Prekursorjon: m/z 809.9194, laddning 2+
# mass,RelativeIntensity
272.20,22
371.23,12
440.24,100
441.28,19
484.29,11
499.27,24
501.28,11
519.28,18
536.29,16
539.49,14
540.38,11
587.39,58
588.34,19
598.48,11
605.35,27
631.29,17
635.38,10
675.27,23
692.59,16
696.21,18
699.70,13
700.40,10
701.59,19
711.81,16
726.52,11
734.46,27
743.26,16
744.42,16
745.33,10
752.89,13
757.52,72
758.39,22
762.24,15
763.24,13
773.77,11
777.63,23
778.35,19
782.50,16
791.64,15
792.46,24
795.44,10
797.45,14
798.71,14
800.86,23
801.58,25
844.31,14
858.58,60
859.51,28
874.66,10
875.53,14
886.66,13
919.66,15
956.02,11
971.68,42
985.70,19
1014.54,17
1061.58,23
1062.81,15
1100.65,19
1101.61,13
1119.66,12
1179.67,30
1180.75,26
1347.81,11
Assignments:
y2 +PR	272.20
y4 +PA	440.24
y5 +M(ox)	587.39
y6 +L	700.40
y7 +G	757.52
y8 +T	858.58
y9 +L	971.68
y10 +E	1100.65
b5	519.28
b9	919.66
b11 +LM(ox)	1179.67
b13 +PA	1347.81
b5-H2O	501.28
b6-NH3	631.29
b10-H2O	1014.54
precursor-H2O++	800.86
y4 13C	441.28
y5 13C	588.34
y7 13C	758.39
y8 13C	859.51
y10 13C	1101.61
b11 13C	1180.75
Candidate: SLGNFELTGLM(ox)PAPR, very high, 99%
Mods: oxidation on M11 | Theoretical neutral mass: 1617.8185 Da | Precursor error: +3.6 ppm | Matched intensity: 50% | Backbone bonds with an ion: 8 of 14 | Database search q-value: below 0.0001 | Species: Cutibacterium granulosum | Observed mass: 1617.824 Da

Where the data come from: The specimen is from Cutibacterium granulosum DSM 20700. Digestion: trypsin. Instrument: Orbitrap Fusion Lumos (fragmentation by CID). Fragment m/z values are accurate only to about 0.5.